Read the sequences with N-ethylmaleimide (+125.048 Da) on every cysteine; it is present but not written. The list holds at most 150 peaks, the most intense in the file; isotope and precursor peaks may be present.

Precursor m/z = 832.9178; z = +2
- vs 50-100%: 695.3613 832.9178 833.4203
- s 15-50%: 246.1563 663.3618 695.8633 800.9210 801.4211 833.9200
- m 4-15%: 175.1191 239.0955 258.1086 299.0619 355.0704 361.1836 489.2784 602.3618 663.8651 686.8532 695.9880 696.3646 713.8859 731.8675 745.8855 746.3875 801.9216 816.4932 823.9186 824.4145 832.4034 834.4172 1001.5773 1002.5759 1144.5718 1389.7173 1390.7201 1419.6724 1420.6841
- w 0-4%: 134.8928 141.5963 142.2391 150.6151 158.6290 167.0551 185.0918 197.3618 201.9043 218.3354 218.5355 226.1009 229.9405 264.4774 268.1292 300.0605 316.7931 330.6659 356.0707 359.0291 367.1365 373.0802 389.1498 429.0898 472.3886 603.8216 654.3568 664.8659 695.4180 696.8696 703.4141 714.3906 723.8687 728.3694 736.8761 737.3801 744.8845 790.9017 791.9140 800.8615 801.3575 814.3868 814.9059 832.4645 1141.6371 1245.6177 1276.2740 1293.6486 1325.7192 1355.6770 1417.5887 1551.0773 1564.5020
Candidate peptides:
#1 SSTPSGM[Oxidation]GQLTIKDAR [0.99]
Intensity explained: 80%
Cleavages seen: 10 of 15
Matched peaks: y1 at 175.1191, PS internal at 185.0918, y2 at 246.1563, b3-H2O at 258.1086, y3 at 361.1836, PSGM[Oxidation] internal at 389.1498, y4 at 489.2784, y5 at 602.3618, y13-CH4SO++ at 663.3618, y13-CH4SO++ 13C at 663.8651, y13-NH3++ at 686.8532, y13++ at 695.3613, y13++ 13C at 695.8633, y13++ 13C2 at 696.3646, y13++ 13C3 at 696.8696, y6 at 703.4141, y14-CH4SO++ at 713.8859, y14-CH4SO++ 13C at 714.3906, y14-H2O++ at 736.8761, y14-H2O++ 13C at 737.3801, y14++ at 745.8855, y14++ 13C at 746.3875, p-CH4SO++ at 800.9210, p-CH4SO++ 13C at 801.4211, p-CH4SO++ 13C2 at 801.9216, y7 at 816.4932, p-H2O++ at 823.9186, p-H2O++ 13C at 824.4145, p++ at 832.9178, p++ 13C at 833.4203, p++ 13C2 at 833.9200, p++ 13C3 at 834.4172, y9 at 1001.5773, y9 13C at 1002.5759, y11-CH4SO at 1141.6371, y13-CH4SO at 1325.7192, b14-CH4SO at 1355.6770, y13 at 1389.7173, y13 13C at 1390.7201, b14 at 1419.6724, b14 13C at 1420.6841

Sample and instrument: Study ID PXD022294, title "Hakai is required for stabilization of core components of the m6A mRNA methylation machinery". Source organism: Drosophila melanogaster. Sample details: strain: S2R+; material: cells; genotype: control knockdown (lacZ dsRNA). Proteolysis was carried out with trypsin. Mass spectrometer: Q Exactive Plus. Fragmentation method: HCD.